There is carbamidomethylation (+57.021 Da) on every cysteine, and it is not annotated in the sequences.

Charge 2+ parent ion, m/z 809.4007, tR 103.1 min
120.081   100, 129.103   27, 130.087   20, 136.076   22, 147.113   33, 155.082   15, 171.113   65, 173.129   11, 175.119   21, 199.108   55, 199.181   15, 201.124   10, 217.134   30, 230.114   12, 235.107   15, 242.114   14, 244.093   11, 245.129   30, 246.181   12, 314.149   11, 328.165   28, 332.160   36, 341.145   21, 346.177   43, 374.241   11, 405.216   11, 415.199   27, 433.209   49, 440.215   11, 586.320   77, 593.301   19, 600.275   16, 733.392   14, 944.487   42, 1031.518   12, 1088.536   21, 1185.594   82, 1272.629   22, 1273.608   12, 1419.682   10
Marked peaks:
147.113: y1 +K
246.181: y2 +V
374.241: y3 +Q
586.320: y5 +PD
733.392: y6 +F
944.487: y8 +PN
1031.518: y9 +S
1088.536: y10 +G
1185.594: y11 +P
593.301: y11^2
1272.629: y12 +S
1419.682: y13 +F
199.108: b2 +TP
346.177: b3 +F
433.209: b4 +S
129.103: y1-18
130.087: y1-17
328.165: b3-18
415.199: b4-18
171.113: a2
405.216: a4
155.082: internal PG
217.134: internal PF-28
235.107: internal FS
242.114: internal SPG
244.093: internal DQ
245.129: internal PF
314.149: internal PFS-18
332.160: internal PFS
341.145: internal PDQ
440.215: internal PDQV
600.275: internal PGSPNF
120.081: F immonium
Peptide candidates: {"TPFSPGSPNFPDQVK": 0.99}
Molecular formula: C74H108N18O23; Theoretical neutral mass: 1616.7835 Da; Error: +2.1 ppm; Matched intensity: 91%; Cleavages seen: 11 of 14; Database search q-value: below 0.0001; Order not fixed by the main ion series: T1-P2, P8-N9, P11-D12

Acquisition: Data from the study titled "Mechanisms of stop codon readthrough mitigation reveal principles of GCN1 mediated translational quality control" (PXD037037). Species listed for the study: Caenorhabditis elegans and Homo sapiens. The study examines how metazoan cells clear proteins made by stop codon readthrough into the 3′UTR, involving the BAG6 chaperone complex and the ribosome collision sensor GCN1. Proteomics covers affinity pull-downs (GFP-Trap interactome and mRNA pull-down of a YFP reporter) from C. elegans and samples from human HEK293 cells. Peptides were generated by digestion with trypsin. Instrument used: Q Exactive HF. Fragmentation used: HCD.